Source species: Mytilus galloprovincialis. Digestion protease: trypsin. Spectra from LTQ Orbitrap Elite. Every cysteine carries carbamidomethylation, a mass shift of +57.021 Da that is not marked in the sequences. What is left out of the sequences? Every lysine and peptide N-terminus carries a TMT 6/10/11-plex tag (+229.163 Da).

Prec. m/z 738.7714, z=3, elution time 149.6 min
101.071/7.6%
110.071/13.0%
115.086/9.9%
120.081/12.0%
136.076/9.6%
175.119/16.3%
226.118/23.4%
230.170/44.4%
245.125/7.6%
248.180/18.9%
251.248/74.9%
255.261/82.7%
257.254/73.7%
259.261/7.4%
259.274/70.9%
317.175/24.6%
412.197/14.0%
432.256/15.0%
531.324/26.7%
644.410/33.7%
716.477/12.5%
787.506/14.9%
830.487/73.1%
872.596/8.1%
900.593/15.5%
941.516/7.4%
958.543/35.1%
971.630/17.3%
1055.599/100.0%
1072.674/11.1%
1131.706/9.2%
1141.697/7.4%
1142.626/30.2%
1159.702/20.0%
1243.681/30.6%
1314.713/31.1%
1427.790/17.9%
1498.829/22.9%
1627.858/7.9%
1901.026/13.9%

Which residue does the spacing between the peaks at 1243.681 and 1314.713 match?
Observed difference: 71.032. Matching residue: alanine (A). Residue mass: 71.037.

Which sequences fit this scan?
KEALATSPQWLVGLSR (confident)

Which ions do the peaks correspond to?
101.071 imm. Q | 175.119 y1 | 226.118 int. PQ | 230.170 tag ion | 245.125 y2-NH3 | 412.197 int. PQW | 432.256 y4 | 531.324 y5 | 644.410 y6 | 716.477 b2 | 787.506 b3 | 830.487 y7 | 872.596 a4 | 900.593 b4 | 941.516 y8-NH3 | 958.543 y8 | 971.630 b5 | 1055.599 y9 | 1072.674 b6 | 1131.706 a7 | 1141.697 b7-H2O | 1142.626 y10 | 1159.702 b7 | 1243.681 y11 | 1314.713 y12 | 1427.790 y13 | 1498.829 y14 | 1627.858 y15

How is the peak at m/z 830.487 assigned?
The ion y7 accounts for m/z 830.487: the last 7 residues (WLVGLSR), charge 1+.

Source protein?
Cytochrome b-c1 complex subunit 7 (MGAL_10B088253, A0A8B6FTK6), residues 50 to 65.

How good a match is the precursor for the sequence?
The error is -0.6 ppm relative to the theoretical m/z of 738.7719.